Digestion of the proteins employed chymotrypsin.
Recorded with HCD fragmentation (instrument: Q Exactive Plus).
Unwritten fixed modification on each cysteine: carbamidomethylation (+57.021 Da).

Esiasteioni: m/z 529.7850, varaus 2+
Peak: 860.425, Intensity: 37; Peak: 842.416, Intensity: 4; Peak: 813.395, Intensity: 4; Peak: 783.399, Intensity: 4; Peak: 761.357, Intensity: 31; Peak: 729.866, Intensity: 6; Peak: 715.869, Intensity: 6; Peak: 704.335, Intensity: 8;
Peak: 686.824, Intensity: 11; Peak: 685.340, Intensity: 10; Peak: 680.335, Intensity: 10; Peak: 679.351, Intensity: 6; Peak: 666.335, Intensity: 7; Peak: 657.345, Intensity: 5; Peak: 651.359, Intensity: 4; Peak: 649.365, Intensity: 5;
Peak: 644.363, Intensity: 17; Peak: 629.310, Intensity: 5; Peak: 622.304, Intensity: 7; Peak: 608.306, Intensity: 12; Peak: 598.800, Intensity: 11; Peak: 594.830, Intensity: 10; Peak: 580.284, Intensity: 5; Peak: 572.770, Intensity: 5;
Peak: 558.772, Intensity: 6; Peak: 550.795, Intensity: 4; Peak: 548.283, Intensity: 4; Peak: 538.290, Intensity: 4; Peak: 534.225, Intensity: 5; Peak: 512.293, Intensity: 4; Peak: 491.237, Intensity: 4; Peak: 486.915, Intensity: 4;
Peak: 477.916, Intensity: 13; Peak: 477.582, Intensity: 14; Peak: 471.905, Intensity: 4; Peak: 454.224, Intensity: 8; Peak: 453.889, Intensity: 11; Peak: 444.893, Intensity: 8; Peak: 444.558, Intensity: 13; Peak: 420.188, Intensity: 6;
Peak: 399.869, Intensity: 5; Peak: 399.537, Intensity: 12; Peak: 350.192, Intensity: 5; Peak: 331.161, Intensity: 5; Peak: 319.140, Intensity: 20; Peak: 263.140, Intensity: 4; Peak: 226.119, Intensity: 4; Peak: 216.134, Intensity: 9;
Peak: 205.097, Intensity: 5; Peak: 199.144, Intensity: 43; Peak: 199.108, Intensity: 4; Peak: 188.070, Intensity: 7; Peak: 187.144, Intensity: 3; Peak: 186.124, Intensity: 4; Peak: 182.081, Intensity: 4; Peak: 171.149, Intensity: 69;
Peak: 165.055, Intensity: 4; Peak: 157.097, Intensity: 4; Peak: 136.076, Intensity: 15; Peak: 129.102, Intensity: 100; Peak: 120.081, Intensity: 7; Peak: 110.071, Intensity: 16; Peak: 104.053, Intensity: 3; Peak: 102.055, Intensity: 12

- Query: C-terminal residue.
  Y (tyrosine).

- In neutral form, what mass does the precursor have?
  Using (m/z − 1.00728) × 2, the mass is 1057.555 Da.

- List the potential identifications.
  VVVGGLNTHY
P(correct): 0.99

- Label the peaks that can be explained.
  - a(2), 171.149
- b(2), 199.144
- y(8), 860.425
- y(7), 761.357
- y(2), 319.140
- imm. H, 110.071
- imm. Y, 136.076
- y(6), 704.335
- y(3), 420.188
- y(4), 534.225
- y(1), 182.081
- y(8)-H2O, 842.416